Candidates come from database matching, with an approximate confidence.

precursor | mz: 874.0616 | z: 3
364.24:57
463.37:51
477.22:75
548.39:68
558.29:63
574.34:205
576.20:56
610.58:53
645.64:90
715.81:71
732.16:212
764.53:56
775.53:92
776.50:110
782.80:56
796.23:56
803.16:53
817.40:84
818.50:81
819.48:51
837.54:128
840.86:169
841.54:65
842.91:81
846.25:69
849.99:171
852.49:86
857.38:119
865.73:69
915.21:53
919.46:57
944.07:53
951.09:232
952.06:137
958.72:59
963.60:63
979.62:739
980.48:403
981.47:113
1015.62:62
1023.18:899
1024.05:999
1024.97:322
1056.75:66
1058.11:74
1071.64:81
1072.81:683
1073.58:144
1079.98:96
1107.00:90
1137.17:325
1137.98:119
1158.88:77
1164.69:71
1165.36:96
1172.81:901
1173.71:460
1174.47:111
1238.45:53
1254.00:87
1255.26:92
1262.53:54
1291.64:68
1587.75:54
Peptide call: IYAEVSGYGMSGDAYHMTLPSEGGK - 0.99
Monoisotopic mass: 2619.1621 Da; Precursor mass error: +0.3 ppm; Neutral mass: 2619.163 Da; Order taken from the database: E4-V5, Y8-G9, G12-D13, M17-L19, P20-K25
Ions assigned: 574.34 is y6, 919.46 is y9, 610.58 is y11++, 645.64 is y12++, 732.16 is y14++, 775.53 is y15++, 840.86 is y16++, 951.09 is y18++, 979.62 is y19++, 1023.18 is y20++, 1137.17 is y22++, 1172.81 is y23++, 1254.00 is y24++, 576.20 is b5, 1071.64 is b10, 782.80 is b15++, 1024.05 is b19++, 558.29 is b5-H2O, 1107.00 is b21-H2O++, 548.39 is a5, 1072.81 is y21++ or b20++

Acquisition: The study's record names Bathymodiolus thermophilus and Bathymodiolus azoricus. Recorded for this sample: material: gill tissue. The proteins underwent trypsin digestion. Expect fragment mass errors of up to 0.5 m/z.